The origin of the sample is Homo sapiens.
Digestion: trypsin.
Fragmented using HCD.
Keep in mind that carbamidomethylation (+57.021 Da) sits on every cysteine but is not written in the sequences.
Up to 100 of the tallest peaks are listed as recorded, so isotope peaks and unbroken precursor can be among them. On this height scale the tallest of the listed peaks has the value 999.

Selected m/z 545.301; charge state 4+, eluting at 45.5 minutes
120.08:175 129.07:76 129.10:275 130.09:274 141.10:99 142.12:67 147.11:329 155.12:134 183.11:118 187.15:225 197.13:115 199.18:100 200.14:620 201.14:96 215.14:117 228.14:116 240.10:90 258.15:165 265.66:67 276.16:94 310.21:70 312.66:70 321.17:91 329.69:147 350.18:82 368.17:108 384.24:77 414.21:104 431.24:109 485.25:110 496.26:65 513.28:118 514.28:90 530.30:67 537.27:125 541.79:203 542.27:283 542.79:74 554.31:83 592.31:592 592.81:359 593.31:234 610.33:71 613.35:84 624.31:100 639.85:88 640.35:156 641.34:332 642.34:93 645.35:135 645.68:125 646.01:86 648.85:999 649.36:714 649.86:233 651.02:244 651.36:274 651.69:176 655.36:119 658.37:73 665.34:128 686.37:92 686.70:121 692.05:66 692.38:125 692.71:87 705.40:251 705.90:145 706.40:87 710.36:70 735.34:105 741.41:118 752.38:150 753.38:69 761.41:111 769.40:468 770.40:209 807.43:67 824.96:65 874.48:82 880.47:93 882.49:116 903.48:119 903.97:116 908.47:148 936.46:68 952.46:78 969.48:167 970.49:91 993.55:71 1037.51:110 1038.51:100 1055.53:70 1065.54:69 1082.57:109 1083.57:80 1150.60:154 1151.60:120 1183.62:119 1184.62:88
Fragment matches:
147.11 y1
276.16 y2
537.27 y4
969.48 y7
485.25 y7++
1082.57 y8
541.79 y8++
1183.62 y9
592.31 y9++
648.85 y10++
705.40 y11++
651.02 y15+++
228.14 b2
384.24 b3
513.28 b4
641.34 b5
321.17 b5++
769.40 b6
882.49 b7
129.10 y1-H2O
130.09 y1-NH3
258.15 y2-H2O
952.46 y7-NH3
1065.54 y8-NH3
639.85 y10-H2O++
640.35 y10-NH3++
496.26 b4-NH3
624.31 b5-NH3
312.66 b5-NH3++
752.38 b6-NH3
200.14 a2
613.35 a5
741.41 a6
187.15 internal LT-CO
197.13 internal LT-H2O
215.14 internal LT
414.21 internal REQ
542.27 internal REQQ
120.08 immonium F
201.14 a2 iso1
592.81 y9++ iso1
593.31 y9++ iso2
642.34 b5 iso1
649.36 y10++ iso1
649.86 y10++ iso2
651.36 y15+++ iso1
651.69 y15+++ iso2
705.90 y11++ iso1
706.40 y11++ iso2
753.38 b6-NH3 iso1
770.40 b6 iso1
970.49 y7 iso1
1083.57 y8 iso1
1184.62 y9 iso1
Peptide call: NIREQQILTLFRENFEK (confidence 99%)
PTMs: none | Chemical formula: C97H156N28O29 | Intensity explained: 71% | Source protein: Endoribonuclease LACTB2 (LACTB2, Q53H82) | Location: 218-234 | Organism: Homo sapiens | Order not shown by the fragments: N1-I2, F11-E13, N14-F15